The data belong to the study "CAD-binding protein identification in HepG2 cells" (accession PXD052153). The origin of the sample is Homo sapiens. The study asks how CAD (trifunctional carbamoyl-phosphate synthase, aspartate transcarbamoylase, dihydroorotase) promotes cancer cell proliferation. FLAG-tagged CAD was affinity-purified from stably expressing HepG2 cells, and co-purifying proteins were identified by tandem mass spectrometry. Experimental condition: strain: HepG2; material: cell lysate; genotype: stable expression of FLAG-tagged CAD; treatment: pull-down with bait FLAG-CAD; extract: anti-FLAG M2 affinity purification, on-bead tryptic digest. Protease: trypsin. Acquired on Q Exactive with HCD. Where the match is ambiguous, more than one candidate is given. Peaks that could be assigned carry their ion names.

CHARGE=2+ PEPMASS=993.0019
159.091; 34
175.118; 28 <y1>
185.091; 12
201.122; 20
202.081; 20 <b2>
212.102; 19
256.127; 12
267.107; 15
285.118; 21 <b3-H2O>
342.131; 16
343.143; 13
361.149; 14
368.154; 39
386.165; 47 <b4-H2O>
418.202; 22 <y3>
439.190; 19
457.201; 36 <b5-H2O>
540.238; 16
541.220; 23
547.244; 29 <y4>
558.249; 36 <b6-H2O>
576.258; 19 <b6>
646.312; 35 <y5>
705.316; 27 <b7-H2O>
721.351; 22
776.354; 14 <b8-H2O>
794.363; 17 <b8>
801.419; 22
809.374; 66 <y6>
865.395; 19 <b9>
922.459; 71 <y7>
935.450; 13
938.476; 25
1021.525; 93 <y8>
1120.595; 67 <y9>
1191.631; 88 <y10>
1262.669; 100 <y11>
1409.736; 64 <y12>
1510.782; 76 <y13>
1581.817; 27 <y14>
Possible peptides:
1) (+57.02)-GSTTATFAAVVLYVENER, 65%